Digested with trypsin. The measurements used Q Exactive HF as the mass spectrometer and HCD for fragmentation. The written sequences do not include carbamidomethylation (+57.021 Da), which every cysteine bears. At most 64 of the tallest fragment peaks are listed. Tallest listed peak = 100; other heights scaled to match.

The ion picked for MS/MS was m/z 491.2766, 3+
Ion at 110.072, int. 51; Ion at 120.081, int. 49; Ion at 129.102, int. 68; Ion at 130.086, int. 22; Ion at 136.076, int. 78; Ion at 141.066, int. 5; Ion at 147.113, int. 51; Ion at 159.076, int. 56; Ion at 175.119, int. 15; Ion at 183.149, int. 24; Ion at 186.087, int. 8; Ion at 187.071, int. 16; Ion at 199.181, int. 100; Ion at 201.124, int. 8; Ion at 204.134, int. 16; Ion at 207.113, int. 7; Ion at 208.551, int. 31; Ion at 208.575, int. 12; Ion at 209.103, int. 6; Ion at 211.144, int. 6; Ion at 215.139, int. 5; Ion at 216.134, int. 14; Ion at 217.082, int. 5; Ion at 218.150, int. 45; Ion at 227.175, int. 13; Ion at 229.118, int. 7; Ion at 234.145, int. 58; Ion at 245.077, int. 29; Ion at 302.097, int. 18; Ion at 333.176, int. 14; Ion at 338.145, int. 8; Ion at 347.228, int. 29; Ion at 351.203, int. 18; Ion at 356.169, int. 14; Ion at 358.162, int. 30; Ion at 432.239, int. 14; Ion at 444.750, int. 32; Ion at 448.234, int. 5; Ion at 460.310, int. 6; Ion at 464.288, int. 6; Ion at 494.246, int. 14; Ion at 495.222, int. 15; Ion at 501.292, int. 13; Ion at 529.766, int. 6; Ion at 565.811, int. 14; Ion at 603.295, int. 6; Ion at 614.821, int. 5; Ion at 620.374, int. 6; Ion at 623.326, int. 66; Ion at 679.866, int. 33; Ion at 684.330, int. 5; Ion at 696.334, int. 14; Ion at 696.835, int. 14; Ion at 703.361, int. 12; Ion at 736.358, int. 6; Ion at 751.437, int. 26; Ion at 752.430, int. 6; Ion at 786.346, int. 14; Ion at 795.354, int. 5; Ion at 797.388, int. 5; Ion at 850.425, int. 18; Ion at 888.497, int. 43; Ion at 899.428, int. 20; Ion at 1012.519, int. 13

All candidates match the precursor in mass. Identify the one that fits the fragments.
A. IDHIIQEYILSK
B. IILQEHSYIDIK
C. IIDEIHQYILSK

C
Matches among the b and y ions: 8 for A, 4 for B and 13 for C.

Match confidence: 99%
Fragment ions: H immonium at 110.072, y1-18 at 129.102, y1-17 at 130.086, Y immonium at 136.076, y1 at 147.113, a2 at 199.181, LS internal at 201.124, y2-18 at 216.134, DE-28 internal at 217.082, b2 at 227.175, ID internal at 229.118, y2 at 234.145, DE internal at 245.077, y3 at 347.228, IDE internal at 358.162, y7^2+ at 444.750, y4 at 460.310, DEIH internal at 495.222, y8^2+ at 501.292, y9^2+ at 565.811, y10-17^2+ at 614.821, y10^2+ at 623.326, y11^2+ at 679.866, y6 at 751.437, y7 at 888.497, b8 at 1012.519